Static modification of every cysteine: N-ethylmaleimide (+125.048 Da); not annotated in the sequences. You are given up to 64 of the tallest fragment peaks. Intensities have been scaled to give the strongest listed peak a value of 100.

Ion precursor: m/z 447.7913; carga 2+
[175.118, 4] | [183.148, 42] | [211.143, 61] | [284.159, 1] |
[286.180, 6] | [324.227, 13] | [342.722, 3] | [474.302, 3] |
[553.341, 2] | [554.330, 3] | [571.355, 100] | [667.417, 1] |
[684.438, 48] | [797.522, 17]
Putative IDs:
#1 PLLPSVLR (confident)
Modifications: none | Molecular formula: C42H75N11O10 | Theoretical neutral mass: 893.5698 Da | Error: -2.0 ppm | Cleavages seen: 5 of 7 | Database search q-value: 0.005 | Neutral mass: 893.568 Da
Explained peaks:
[175.118, 4] (y1) | [183.148, 42] (a2) | [211.143, 61] (b2) | [284.159, 1] (internal PSV) |
[286.180, 6] (y5++) | [324.227, 13] (b3) | [342.722, 3] (y6++) | [474.302, 3] (y4) |
[553.341, 2] (y5-H2O) | [554.330, 3] (y5-NH3) | [571.355, 100] (y5) | [667.417, 1] (y6-NH3) |
[684.438, 48] (y6) | [797.522, 17] (y7)

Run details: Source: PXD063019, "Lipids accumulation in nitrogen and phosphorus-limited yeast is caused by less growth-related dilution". Species listed for the study: Yarrowia lipolytica and Rhodotorula toruloides. Sample details: strain: IFO0880; material: cells; method: label-free data-dependent acquisition, Orbitrap Fusion Lumos. The enzyme used for digestion was trypsin. Fragmentation by HCD.